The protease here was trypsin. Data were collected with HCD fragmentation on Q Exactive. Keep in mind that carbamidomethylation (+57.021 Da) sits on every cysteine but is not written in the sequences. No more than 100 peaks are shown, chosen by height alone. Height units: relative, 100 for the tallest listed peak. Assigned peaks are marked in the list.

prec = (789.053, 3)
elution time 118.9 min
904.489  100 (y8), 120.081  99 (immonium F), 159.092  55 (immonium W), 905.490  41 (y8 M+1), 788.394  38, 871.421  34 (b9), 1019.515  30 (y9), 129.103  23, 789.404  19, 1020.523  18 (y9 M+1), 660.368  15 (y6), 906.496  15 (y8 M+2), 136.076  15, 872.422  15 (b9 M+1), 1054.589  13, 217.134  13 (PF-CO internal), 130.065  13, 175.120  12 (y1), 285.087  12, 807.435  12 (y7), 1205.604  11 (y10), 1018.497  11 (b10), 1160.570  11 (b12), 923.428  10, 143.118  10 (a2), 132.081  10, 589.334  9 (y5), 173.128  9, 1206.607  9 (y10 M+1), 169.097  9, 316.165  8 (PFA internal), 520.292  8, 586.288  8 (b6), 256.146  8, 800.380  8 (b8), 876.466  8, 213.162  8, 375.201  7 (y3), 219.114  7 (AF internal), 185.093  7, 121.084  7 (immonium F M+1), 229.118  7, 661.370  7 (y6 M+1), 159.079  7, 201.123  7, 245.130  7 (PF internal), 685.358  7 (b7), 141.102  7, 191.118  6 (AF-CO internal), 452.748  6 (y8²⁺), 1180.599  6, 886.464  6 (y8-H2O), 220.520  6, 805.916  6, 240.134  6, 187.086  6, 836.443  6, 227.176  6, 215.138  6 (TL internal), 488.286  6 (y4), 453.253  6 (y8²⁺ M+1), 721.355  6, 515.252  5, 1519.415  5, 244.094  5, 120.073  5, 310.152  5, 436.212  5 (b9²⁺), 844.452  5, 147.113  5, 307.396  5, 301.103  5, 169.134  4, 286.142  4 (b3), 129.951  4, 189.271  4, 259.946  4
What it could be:
- AVDKGDVDAFAAWDPFATLAER [near certain, 99%]
PTMs: none | Formula: C107H157N27O34 | Theoretical neutral mass: 2364.1386 Da | Explained intensity: 65% | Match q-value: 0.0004 | Precursor neutral mass: 2364.137 Da